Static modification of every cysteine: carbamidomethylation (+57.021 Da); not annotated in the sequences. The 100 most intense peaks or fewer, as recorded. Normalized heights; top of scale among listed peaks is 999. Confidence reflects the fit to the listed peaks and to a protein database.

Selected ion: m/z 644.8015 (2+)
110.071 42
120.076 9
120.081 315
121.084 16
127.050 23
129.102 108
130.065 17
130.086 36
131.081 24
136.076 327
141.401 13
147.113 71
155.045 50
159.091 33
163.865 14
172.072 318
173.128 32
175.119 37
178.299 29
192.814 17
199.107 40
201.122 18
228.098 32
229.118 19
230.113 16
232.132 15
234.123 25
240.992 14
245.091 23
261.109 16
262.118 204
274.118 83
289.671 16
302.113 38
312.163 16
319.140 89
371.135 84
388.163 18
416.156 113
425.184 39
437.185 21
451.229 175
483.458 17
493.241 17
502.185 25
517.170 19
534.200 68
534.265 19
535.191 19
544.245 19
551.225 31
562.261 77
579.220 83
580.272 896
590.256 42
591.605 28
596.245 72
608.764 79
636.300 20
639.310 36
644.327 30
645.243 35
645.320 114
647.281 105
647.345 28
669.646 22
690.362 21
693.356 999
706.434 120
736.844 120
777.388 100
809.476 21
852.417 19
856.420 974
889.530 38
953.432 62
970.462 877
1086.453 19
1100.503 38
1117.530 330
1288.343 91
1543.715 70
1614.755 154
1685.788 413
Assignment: GNFNYIEFT(+27.99)R (prob. 90%)
Modified residues: formylation on T9
Bonds covered: 7 of 9
Neutral mass: 1287.588 Da
Residues whose order the peaks leave open: G1-N2, F8-T9
Fragment assignments:
120.08 → imm. F
121.08 → imm. F iso1
136.08 → imm. Y
155.05 → b2-17
172.07 → b2
175.12 → y1
234.12 → internal-NF-28
262.12 → internal-NF
302.11 → b3-17
319.14 → b3
416.16 → b4-17
425.18 → internal-FNY
451.23 → y3
562.26 → y4-18
579.22 → b5-17
580.27 → y4
596.25 → b5
693.36 → y5
856.42 → y6
953.43 → y7-17
970.46 → y7
1100.50 → y8-17
1117.53 → y8

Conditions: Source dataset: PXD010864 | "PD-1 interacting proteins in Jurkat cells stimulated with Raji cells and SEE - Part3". Sample from Homo sapiens. The sample: strain: Jurkat T cells with Raji B cells; material: cell lysate; extract: Strep-Tactin affinity purification of PD-1 complexes. Proteins were digested with trypsin. Mass spectrometer used: Orbitrap Fusion Lumos. Peaks come from MaxQuant's processed lists, in which most multiply charged fragments are given as 1+.